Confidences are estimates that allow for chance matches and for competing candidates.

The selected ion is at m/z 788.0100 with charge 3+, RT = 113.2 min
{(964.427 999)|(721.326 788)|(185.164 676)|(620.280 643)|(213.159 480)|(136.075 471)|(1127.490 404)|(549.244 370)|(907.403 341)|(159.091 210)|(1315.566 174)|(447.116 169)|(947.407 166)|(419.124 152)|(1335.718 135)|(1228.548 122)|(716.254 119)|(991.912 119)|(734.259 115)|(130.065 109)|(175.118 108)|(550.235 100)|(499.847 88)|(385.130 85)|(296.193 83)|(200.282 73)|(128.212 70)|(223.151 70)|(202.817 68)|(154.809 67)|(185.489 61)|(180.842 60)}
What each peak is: 964.427 y8; 721.326 y6; 185.164 IV-CO internal; 620.280 y5; 213.159 IV internal; 136.075 imm. Y; 1127.490 y9; 549.244 y4; 907.403 y7; 159.091 imm. W; 1315.566 y11; 947.407 y8-NH3; 1228.548 y10; 716.254 b6-H2O; 734.259 b6; 175.118 y1
Peptide: (carb)-VSSPC(cam)C(cam)IVTSTYGWTANMER (99%)
Mods: carbamylation on the N-terminus, carbamidomethylation on C5 and carbamidomethylation on C6; Chemical formula: C98H152N28O34S3; Theoretical neutral mass: 2361.0188 Da; Share of listed intensity explained: 80%; Cleavages seen: 10 of 19; Stretches of unproven order: V1-C6, I7-T9, N17-E19

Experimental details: Taxon: Homo sapiens. Conditions of this sample: run type: fraction series; strain: HEK293; material: cells; dose: 1 mg peptide; fraction: 05. Acquired with HCD fragmentation.